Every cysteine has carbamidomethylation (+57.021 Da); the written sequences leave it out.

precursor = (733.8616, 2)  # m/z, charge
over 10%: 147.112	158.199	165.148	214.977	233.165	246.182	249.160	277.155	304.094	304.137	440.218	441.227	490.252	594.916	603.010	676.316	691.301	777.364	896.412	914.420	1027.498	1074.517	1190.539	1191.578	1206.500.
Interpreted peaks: y1 +K at 147.11; y2 +V at 246.18; y4 +DE at 490.25; y6 +AD at 676.32; y7 +T at 777.36; y8 +H at 914.42; y9 +I at 1027.50; b2 +IY at 277.16; b3 +Y at 440.22; y8-H2O at 896.41; a2 at 249.16
Candidate: IYYIHTADDEVK
Estimated probability: 0.99
PTMs: none | Calculated mass: 1465.7089 Da | Matched intensity: 61% | Backbone bonds with an ion: 8 of 11 | Organism: Bos taurus | Stretches of unproven order: I1-Y2, A7-D8, D9-E10

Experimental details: Sample: Bos taurus. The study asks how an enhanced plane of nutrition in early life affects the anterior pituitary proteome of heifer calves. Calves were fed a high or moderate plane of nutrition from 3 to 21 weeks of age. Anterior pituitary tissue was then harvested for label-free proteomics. Sample details: material: anterior pituitary; time: 21 weeks of age. Digestion was done with trypsin. The fragmentation method was HCD, and the measurements were made on Q Exactive HF.